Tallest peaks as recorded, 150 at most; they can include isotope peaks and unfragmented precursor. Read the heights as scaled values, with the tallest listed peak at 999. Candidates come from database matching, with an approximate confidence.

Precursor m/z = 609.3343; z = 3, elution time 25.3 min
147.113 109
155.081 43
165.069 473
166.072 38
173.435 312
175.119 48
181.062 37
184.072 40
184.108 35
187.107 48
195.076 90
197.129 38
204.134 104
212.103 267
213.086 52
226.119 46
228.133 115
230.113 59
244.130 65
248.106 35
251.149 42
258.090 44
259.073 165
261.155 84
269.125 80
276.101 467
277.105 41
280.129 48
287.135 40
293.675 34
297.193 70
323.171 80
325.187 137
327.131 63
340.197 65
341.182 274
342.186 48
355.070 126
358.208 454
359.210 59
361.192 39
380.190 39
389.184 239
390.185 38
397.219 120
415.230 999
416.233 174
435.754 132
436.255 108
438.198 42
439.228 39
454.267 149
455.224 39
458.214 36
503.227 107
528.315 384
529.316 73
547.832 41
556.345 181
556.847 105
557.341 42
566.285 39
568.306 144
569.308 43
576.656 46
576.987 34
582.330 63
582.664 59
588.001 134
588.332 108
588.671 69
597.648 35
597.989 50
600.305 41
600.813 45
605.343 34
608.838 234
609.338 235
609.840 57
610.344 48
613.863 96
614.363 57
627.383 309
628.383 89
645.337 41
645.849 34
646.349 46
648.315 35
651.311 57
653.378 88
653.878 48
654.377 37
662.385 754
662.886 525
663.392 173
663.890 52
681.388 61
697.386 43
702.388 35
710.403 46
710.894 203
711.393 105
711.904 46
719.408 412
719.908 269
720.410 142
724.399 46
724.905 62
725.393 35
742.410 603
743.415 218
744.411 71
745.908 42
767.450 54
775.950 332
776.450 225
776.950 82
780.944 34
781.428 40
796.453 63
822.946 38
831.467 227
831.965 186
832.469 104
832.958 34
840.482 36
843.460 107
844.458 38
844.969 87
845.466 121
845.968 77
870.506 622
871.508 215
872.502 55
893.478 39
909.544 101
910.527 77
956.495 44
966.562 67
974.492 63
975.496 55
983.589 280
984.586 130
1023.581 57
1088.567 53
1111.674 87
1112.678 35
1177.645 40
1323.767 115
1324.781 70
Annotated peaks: [(147.113, "y1+ +K"), (204.134, "y2+ +G"), (261.155, "y3+ +G"), (358.208, "y4+ +P"), (415.230, "y5+ +G"), (528.315, "y6+ +I"), (627.383, "y7+ +V"), (742.410, "y8+ +D"), (870.506, "y9+ +K"), (435.754, "y9++"), (983.589, "y10+ +I"), (1111.674, "y11+ +K"), (556.345, "y11++"), (613.863, "y12++ +D"), (1323.767, "y13+ +P"), (662.385, "y13++"), (719.408, "y14++ +N"), (775.950, "y15++ +I"), (276.101, "b2+ +M(ox)Q"), (389.184, "b3+ +I"), (503.227, "b4+ +N"), (956.495, "b8+"), (600.305, "b10++ +KD"), (187.107, "y2-NH3+"), (244.130, "y3-NH3+"), (340.197, "y4-H2O+"), (341.182, "y4-NH3+"), (724.399, "y8-H2O+"), (966.562, "y10-NH3+"), (547.832, "y11-NH3++"), (605.343, "y12-NH3++"), (653.378, "y13-H2O++"), (710.403, "y14-H2O++"), (710.894, "y14-NH3++"), (831.467, "y16-NH3++"), (212.103, "b2-CH4SO+"), (258.090, "b2-H2O+"), (259.073, "b2-NH3+"), (325.187, "b3-CH4SO+"), (439.228, "b4-CH4SO+"), (651.311, "b6-CH4SO+"), (697.386, "b12-H2O++"), (248.106, "a2+"), (361.192, "a3+"), (588.001, "precursor-CH4SO+++"), (155.081, "internal GP"), (213.086, "internal PD"), (228.133, "internal IN"), (269.125, "internal GPGG"), (327.131, "internal NPD"), (454.267, "internal PDKI"), (455.224, "internal NPDK"), (277.105, "b2+ isotope"), (342.186, "y4-NH3+ isotope"), (359.210, "y4+ isotope"), (390.185, "b3+ isotope"), (416.233, "y5+ isotope"), (436.255, "y9++ isotope"), (529.316, "y6+ isotope"), (556.847, "y11++ isotope"), (588.332, "precursor-CH4SO+++ isotope"), (588.671, "precursor-CH4SO+++ 2nd isotope"), (614.363, "y12++ isotope"), (628.383, "y7+ isotope"), (653.878, "y13-H2O++ isotope"), (654.377, "y13-H2O++ 2nd isotope"), (662.886, "y13++ isotope"), (663.392, "y13++ 2nd isotope"), (663.890, "y13++ 3rd isotope"), (711.393, "y14-NH3++ isotope"), (719.908, "y14++ isotope"), (720.410, "y14++ 2nd isotope"), (743.415, "y8+ isotope"), (776.450, "y15++ isotope"), (776.950, "y15++ 2nd isotope"), (831.965, "y16-NH3++ isotope"), (832.469, "y16-NH3++ 2nd isotope"), (871.508, "y9+ isotope"), (984.586, "y10+ isotope"), (1112.678, "y11+ isotope"), (1324.781, "y13+ isotope")]
Rank 1: M(ox)QINPDKIKDVIGPGGK
Confidence: confident, 99%
Modifications: oxidation on M1
Error: +2.4 ppm
Cleavages seen: 15 of 16
From protein: Polyribonucleotide nucleotidyltransferase (pnp, Q18BI4)
Order not fixed by the main ion series: M1-Q2

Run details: This one is from Clostridioides difficile 630. The sample: strain: 630; material: cell lysate; extract: RNA-bait pull-down eluate (streptavidin beads). Digest: trypsin. Acquisition details: instrument Orbitrap Fusion, fragmentation HCD.